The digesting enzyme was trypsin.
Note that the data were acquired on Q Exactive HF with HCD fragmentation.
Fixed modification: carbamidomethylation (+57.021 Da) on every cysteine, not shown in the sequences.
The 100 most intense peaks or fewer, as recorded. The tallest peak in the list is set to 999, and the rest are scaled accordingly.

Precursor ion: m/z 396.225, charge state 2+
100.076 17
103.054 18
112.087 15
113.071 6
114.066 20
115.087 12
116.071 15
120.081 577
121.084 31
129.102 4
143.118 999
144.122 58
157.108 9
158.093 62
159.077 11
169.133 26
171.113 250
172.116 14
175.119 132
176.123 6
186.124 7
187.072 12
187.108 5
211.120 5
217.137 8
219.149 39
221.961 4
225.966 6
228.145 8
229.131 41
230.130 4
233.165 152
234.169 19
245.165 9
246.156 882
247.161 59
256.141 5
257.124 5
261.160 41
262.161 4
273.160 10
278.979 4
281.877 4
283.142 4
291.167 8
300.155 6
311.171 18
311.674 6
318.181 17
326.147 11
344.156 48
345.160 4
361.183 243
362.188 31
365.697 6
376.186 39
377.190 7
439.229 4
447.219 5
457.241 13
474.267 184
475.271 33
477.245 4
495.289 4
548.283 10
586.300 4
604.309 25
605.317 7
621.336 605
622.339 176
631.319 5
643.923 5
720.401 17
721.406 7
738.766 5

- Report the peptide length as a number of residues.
  Number of residues: 7.

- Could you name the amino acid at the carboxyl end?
  Arginine, i.e. R.

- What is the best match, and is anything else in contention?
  {"AVFLDAR": "99%"}

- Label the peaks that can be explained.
  112.09 immonium R-NH3, 120.08 immonium F, 121.08 immonium F isotope, 143.12 a2, 144.12 a2 isotope, 157.11 y1-H2O, 158.09 y1-NH3, 159.08 int(DA-CO), 171.11 b2, 172.12 b2 isotope, 175.12 y1, 176.12 y1 isotope, 187.07 int(DA), 228.15 y2-H2O, 229.13 y2-NH3, 233.17 int(FL-CO), 234.17 int(FL-CO) isotope, 246.16 y2, 247.16 y2 isotope, 261.16 int(FL), 262.16 int(FL) isotope, 300.16 int(LDA), 311.17 y5 2+, 311.67 y5 2+ isotope, 318.18 b3, 344.16 y3-NH3, 345.16 y3-NH3 isotope, 361.18 y3, 362.19 y3 isotope, 376.19 int(FLD), 377.19 int(FLD) isotope, 457.24 y4-NH3, 474.27 y4, 475.27 y4 isotope, 604.31 y5-NH3, 605.32 y5-NH3 isotope, 621.34 y5, 622.34 y5 isotope, 720.40 y6, 721.41 y6 isotope

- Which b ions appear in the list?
  b2 and b3.

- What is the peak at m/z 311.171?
  Peak m/z 311.171 -> y5 2+: the last 5 residues (FLDAR), charge 2+.

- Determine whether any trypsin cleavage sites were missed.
  Zero missed sites.

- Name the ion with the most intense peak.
  The identity of the m/z 143.118 peak is a2: the first 2 residues (AV), charge 1+, minus CO.